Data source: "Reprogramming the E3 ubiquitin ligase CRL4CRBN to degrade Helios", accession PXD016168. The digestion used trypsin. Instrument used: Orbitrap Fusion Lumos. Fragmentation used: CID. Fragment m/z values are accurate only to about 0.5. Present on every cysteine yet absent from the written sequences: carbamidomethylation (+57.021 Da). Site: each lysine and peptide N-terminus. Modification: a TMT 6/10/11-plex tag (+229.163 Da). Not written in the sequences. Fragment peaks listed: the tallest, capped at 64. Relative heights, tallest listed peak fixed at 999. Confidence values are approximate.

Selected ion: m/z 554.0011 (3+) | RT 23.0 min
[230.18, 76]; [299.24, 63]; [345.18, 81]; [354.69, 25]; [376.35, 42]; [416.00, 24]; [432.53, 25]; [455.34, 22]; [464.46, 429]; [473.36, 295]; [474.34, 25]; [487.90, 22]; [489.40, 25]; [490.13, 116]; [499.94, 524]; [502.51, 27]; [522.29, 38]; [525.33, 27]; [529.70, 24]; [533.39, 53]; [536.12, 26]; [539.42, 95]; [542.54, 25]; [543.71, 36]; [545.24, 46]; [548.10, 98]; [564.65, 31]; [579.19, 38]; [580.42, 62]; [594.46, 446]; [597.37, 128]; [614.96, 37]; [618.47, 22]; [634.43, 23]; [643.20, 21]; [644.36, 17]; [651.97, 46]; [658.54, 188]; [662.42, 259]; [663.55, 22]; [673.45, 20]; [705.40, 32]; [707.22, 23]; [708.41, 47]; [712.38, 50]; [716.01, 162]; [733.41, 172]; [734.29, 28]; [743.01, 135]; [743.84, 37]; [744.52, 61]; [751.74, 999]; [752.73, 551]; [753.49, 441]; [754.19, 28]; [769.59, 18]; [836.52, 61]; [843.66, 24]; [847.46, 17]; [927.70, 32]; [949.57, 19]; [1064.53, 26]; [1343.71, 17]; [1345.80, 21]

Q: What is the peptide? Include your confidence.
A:
  DSTEAPKPK - confident, 99%

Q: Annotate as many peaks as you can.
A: y1+ (376.35) | y2+ (473.36) | y4+ (927.70) | y4++ (464.46) | y5++ (499.94) | y6++ (564.65) | y7++ (614.96) | y8++ (658.54) | b1+ (345.18) | b3+ (533.39) | b4+ (662.42) | b5+ (733.41) | b7++ (594.46) | b8++ (643.20) | precursor-H2O+++ (548.10) | y2+ M+1 (474.34) | b4+ M+1 (663.55) | b5+ M+1 (734.29)